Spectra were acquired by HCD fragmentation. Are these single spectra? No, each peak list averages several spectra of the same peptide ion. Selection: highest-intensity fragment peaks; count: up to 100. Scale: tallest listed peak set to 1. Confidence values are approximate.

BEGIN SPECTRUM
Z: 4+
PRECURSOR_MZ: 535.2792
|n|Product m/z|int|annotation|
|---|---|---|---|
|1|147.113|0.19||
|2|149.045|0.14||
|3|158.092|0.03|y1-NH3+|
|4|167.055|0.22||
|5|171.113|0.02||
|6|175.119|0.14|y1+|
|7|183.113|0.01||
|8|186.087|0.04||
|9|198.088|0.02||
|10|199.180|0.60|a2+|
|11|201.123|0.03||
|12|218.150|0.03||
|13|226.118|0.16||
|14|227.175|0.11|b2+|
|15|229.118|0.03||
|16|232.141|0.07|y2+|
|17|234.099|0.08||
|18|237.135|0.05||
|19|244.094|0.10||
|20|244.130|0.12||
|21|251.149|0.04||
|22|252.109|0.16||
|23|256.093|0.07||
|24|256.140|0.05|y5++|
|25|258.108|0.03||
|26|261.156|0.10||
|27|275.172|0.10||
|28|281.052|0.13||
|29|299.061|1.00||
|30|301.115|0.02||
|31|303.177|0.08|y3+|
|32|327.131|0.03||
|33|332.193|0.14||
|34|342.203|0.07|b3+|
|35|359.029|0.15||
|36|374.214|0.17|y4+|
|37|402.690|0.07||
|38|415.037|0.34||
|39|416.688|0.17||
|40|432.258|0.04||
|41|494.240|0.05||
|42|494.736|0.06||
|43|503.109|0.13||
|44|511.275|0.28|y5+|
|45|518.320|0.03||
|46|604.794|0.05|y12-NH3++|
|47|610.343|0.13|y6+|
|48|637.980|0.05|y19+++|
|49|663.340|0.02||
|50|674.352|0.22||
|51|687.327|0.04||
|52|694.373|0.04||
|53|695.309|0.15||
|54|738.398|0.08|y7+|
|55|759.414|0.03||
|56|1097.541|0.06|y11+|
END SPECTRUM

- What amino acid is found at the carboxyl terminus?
  Arginine [R].

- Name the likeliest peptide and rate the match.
  LIDASADKVQSGSQQVHAAGR
Reliability: confident, 99%

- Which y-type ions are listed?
  y1, y2, y3, y4, y5, y6, y7, y11 and y19.

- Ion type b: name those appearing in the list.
  b2 and b3.

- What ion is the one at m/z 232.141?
  Peak m/z 232.141 -> y2+: the last 2 residues (GR), charge 1+.

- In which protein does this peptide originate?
  Aerotaxis receptor (aer, P50466), residues 410 to 430.